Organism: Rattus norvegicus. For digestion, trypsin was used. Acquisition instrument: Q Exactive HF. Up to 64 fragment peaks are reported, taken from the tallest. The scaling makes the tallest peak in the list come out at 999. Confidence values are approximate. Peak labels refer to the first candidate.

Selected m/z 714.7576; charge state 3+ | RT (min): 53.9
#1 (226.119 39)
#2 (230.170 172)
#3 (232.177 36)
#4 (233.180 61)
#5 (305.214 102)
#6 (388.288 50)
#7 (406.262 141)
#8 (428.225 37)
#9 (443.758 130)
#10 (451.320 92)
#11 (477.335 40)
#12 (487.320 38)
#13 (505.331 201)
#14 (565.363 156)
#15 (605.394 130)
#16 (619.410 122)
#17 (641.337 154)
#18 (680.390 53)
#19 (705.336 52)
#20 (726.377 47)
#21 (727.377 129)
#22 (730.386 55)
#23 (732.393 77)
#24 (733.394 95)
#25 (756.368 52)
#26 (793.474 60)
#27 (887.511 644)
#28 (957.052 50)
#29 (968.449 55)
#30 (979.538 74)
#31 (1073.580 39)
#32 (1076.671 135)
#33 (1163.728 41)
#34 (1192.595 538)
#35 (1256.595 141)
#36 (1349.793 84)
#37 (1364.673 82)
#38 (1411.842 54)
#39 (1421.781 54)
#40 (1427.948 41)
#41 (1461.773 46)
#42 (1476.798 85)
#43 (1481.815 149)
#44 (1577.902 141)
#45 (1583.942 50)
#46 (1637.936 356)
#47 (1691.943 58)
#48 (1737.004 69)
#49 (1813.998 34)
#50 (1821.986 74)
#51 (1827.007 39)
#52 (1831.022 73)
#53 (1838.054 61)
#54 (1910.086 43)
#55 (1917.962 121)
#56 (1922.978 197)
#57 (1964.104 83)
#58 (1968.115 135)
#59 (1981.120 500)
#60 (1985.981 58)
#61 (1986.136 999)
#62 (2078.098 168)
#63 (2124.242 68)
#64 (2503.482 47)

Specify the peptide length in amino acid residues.
Residue count: 11.

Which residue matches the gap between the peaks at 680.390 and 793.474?
Between the peaks lies a gap of 113.084, matching leucine or isoleucine (L/I), for which the residue mass is 113.084.

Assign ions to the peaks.
305.21 -> tag ion; 406.26 -> b1; 451.32 -> y1; 477.34 -> a2; 487.32 -> b2-H2O; 505.33 -> b2; 565.36 -> y2; 680.39 -> y3; 793.47 -> y4; 979.54 -> y6; 1163.73 -> b5; 1349.79 -> b7; 1411.84 -> y7; 1577.90 -> b9; 1637.94 -> y9; 1691.94 -> b10; 1737.00 -> y10

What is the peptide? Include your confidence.
[TMTpro]-TVPEK[TMTpro]GELDNK[TMTpro]
Posterior probability: 0.99
Alternatives: none

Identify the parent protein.
1-phosphatidylinositol 3-phosphate 5-kinase (Pikfyve, A0A8I5YBG1), residues 966 to 976.

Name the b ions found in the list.
b1, b2, b5, b7, b9 and b10.